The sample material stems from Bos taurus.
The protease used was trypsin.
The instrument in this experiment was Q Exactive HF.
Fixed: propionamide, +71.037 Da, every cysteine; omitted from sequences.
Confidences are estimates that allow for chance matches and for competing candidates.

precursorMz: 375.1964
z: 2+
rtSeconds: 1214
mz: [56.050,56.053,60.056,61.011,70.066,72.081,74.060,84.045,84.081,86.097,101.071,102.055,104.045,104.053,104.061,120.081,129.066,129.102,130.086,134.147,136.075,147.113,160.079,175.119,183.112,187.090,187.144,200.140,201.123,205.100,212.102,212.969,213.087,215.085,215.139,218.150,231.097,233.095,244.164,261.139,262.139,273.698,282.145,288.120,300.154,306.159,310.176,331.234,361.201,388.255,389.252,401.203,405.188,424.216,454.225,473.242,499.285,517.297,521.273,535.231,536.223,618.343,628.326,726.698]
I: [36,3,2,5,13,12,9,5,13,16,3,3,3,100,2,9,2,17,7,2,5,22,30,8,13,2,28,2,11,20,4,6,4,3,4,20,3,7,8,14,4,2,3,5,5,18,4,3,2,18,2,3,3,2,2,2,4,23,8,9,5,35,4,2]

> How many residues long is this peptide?
Residue count: 7.

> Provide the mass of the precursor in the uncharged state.
748.378 Da, obtained as 2 × (m/z − 1.00728).

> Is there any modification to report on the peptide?
Modifications to report: none.

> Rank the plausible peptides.
MTEGLAK (secure, 99%)

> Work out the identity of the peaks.
  74.060 imm(T)
  84.045 imm(E-H2O)
  84.081 imm(K-NH3)
  86.097 imm(L/I)
  102.055 imm(E)
  104.053 imm(M)
  129.102 y1-H2O+
  130.086 y1-NH3+
  147.113 y1+
  200.140 y2-H2O+
  201.123 y2-NH3+
  205.100 a2+
  213.087 int TE-H2O
  215.085 b2-H2O+
  218.150 y2+
  231.097 int TE
  233.095 b2+
  282.145 int EGL-H2O
  288.120 int TEG
  300.154 int EGL
  331.234 y3+
  388.255 y4+
  401.203 int TEGL
  499.285 y5-H2O+
  517.297 y5+
  618.343 y6+

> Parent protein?
Allergen Bos d 2 (Q28133), residues 129 to 135; it is shared, with other genes numbering 1.